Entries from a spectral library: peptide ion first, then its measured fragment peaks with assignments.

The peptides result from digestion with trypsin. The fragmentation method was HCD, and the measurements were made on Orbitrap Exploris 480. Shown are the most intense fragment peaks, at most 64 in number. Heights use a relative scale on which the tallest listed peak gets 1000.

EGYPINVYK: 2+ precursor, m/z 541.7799
mass=102.055, height=24 a(1)+ | mass=120.081, height=27 | mass=129.102, height=147 y(1)-H2O+ | mass=130.086, height=27 y(1)-NH3+ | mass=136.076, height=393 imm. Y | mass=143.118, height=110 |
mass=147.113, height=142 y(1)+ | mass=157.097, height=35 | mass=169.061, height=25 b(2)-H2O+ | mass=169.134, height=57 | mass=171.113, height=35 | mass=171.149, height=30 |
mass=175.118, height=19 | mass=183.149, height=53 | mass=185.165, height=1000 | mass=187.071, height=56 b(2)+ | mass=197.128, height=89 | mass=199.144, height=34 |
mass=211.144, height=29 | mass=213.160, height=340 | mass=226.118, height=55 | mass=240.134, height=20 | mass=246.181, height=20 | mass=261.155, height=84 |
mass=270.181, height=178 | mass=272.124, height=40 | mass=296.197, height=39 | mass=304.129, height=23 | mass=310.177, height=40 y(2)+ | mass=325.182, height=37 |
mass=325.225, height=21 | mass=340.159, height=40 | mass=341.255, height=50 | mass=343.234, height=903 | mass=358.171, height=18 | mass=367.216, height=142 y(6)++ |
mass=385.208, height=27 | mass=395.265, height=28 | mass=396.261, height=26 | mass=424.253, height=36 | mass=442.305, height=34 | mass=451.231, height=30 |
mass=456.281, height=20 | mass=468.254, height=38 | mass=469.240, height=88 | mass=484.276, height=28 | mass=485.271, height=25 | mass=486.266, height=565 |
mass=523.284, height=53 y(4)+ | mass=557.366, height=21 | mass=599.351, height=177 | mass=636.373, height=44 y(5)+ | mass=642.394, height=19 | mass=676.274, height=18 |
mass=714.377, height=262 | mass=726.895, height=54 | mass=733.425, height=218 y(6)+ | mass=813.442, height=52 | mass=824.468, height=96 | mass=853.441, height=36 |
mass=870.466, height=997 | mass=952.552, height=23 | mass=969.535, height=140 | mass=1080.621, height=26
Confidence: 0.99

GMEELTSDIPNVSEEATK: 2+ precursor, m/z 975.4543
mass=108.277, height=115 | mass=108.394, height=146 | mass=108.444, height=125 | mass=113.071, height=139 | mass=129.102, height=122 y(1)-H2O+ | mass=147.112, height=189 y(1)+ |
mass=161.074, height=237 a(2)+ | mass=183.149, height=247 IP-CO internal | mass=189.069, height=341 b(2)+ | mass=211.144, height=172 IP internal | mass=234.144, height=245 | mass=259.092, height=354 EE internal |
mass=290.079, height=120 | mass=318.111, height=273 b(3)+ | mass=347.228, height=298 | mass=359.191, height=163 | mass=371.174, height=273 | mass=389.147, height=138 |
mass=447.153, height=460 b(4)+ | mass=448.238, height=135 y(4)+ | mass=460.311, height=111 | mass=462.255, height=171 | mass=500.216, height=463 | mass=515.216, height=113 |
mass=516.231, height=136 | mass=527.283, height=211 | mass=532.242, height=204 a(5)+ | mass=542.231, height=105 b(5)-H2O+ | mass=560.236, height=273 b(5)+ | mass=571.284, height=113 |
mass=599.284, height=301 | mass=611.303, height=157 | mass=629.315, height=205 | mass=632.361, height=152 | mass=643.269, height=111 b(6)-H2O+ | mass=661.284, height=219 b(6)+ |
mass=664.312, height=437 y(6)+ | mass=670.322, height=229 | mass=727.325, height=117 | mass=761.403, height=110 | mass=787.457, height=260 | mass=833.389, height=104 |
mass=845.334, height=153 b(8)-H2O+ | mass=863.342, height=226 b(8)+ | mass=870.417, height=267 | mass=870.917, height=334 | mass=911.453, height=342 | mass=943.970, height=106 |
mass=957.486, height=218 | mass=958.432, height=280 | mass=966.474, height=152 | mass=966.972, height=390 | mass=977.412, height=114 | mass=1003.546, height=101 |
mass=1087.563, height=435 y(10)+ | mass=1117.583, height=222 | mass=1202.588, height=401 y(11)+ | mass=1280.644, height=318 | mass=1289.620, height=835 y(12)+ | mass=1351.684, height=505 |
mass=1390.669, height=1000 y(13)+ | mass=1424.713, height=113 | mass=1450.754, height=171 | mass=1503.746, height=233 y(14)+
Confidence: 0.99